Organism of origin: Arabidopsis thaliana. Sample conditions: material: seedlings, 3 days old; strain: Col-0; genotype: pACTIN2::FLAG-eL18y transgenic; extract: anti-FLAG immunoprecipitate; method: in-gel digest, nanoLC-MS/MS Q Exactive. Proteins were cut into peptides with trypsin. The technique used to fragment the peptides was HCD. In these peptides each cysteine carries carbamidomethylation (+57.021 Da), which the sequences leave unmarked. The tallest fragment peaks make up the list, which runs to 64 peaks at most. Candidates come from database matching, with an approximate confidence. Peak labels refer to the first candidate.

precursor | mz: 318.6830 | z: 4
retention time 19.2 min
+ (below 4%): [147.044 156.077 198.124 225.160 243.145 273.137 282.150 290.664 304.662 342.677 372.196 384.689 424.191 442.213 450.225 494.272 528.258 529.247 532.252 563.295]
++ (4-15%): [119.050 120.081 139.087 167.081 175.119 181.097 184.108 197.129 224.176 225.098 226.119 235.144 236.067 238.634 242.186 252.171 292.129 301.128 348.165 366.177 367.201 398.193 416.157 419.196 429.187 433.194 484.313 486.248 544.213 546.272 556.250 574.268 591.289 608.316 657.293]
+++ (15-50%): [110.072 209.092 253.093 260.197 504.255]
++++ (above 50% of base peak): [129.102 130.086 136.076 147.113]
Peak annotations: imm. H at 110.072, y1-18 at 129.102, y1-17 at 130.086, imm. Y at 136.076, y1 at 147.113, internal DH-28 at 225.098, b2-17 at 226.119, y2-18 at 242.186, b2 at 243.145, internal DH at 253.093, y2 at 260.197, internal HY-28 at 273.137, internal YQ at 292.129, internal HY at 301.128, b5^2 at 304.662, internal LDH at 366.177, internal DHY at 416.157, internal HYQ at 429.187, b7^2 at 450.225, y4-17 at 484.313, internal KLDH at 494.272, internal DHYQ at 544.213, b5-17 at 591.289, b5 at 608.316
Top candidate: NKLDHYQILK
Confidence: 0.99
Competing matches: -
Mods: none
Molecular formula: C58H94N16O16
Cleavages seen: 5 of 9
Neutral mass: 1270.703 Da